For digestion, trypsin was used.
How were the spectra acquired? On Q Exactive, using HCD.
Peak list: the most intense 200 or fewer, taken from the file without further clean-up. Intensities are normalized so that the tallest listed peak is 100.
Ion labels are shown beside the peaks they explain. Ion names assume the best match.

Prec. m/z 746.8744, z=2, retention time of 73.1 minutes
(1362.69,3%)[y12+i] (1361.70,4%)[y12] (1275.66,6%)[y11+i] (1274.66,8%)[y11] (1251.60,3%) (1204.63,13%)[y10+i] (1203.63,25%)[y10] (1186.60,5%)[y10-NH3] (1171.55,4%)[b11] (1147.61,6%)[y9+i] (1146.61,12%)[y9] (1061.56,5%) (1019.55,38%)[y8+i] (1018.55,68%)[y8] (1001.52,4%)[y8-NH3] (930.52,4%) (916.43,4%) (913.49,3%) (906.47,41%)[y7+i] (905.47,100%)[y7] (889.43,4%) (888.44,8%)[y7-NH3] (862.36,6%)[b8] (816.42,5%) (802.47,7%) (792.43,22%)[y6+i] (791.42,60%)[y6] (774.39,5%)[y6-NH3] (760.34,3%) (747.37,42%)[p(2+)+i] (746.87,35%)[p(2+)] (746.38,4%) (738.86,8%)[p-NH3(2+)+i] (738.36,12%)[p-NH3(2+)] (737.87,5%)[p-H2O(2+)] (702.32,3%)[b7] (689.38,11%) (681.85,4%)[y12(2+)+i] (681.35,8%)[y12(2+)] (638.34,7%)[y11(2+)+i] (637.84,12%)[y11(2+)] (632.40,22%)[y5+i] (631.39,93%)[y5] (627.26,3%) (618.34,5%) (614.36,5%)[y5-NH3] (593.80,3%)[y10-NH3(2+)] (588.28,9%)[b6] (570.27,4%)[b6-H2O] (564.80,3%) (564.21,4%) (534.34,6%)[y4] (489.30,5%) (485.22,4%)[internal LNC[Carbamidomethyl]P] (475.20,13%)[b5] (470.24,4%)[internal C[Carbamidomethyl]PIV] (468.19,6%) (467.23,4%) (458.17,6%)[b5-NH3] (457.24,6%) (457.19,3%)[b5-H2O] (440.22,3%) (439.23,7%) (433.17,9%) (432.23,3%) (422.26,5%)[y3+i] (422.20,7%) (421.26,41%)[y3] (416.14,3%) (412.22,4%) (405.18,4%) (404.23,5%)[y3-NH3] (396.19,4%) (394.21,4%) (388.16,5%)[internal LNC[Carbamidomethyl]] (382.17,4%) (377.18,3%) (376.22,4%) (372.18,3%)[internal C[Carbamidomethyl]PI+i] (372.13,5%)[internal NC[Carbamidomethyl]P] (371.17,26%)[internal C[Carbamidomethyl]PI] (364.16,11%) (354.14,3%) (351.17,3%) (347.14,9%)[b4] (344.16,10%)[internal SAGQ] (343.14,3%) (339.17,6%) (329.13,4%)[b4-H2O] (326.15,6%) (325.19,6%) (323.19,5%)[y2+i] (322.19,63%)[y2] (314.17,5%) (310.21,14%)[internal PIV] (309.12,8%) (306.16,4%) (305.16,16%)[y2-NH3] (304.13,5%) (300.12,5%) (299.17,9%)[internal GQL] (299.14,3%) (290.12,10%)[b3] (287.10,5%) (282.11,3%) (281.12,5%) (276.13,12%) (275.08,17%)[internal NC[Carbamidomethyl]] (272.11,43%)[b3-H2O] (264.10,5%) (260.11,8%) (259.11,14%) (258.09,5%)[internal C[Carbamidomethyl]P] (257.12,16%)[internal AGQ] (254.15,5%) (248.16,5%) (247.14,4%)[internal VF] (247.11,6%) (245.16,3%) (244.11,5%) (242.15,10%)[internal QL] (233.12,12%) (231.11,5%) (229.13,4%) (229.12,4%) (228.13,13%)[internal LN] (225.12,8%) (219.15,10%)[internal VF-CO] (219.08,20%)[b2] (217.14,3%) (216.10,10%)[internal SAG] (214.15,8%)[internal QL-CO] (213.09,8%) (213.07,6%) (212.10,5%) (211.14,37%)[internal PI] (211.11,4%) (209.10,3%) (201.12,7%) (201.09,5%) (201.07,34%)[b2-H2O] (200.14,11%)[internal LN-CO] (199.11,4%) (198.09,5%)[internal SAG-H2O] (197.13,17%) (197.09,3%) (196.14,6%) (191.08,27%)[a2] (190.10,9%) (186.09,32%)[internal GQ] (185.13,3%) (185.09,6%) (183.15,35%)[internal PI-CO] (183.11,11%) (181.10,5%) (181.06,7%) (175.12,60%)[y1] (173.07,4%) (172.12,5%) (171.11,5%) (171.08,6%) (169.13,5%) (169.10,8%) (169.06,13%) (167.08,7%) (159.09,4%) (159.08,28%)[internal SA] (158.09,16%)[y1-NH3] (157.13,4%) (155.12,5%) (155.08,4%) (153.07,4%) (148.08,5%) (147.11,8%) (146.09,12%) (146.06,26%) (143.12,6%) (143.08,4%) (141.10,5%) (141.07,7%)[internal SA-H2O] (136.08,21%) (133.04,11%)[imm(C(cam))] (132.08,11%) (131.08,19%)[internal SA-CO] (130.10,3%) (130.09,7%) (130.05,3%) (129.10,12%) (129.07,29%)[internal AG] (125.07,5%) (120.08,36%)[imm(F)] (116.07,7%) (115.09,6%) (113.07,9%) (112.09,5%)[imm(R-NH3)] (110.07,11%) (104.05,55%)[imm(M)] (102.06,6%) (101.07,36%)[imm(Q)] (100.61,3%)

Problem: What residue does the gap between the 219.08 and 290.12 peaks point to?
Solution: Measured gap 71.04 versus residue mass 71.04: a match to alanine (A).

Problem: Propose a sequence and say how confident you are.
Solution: MSAGQLNC[Carbamidomethyl]PIVFR - 0.99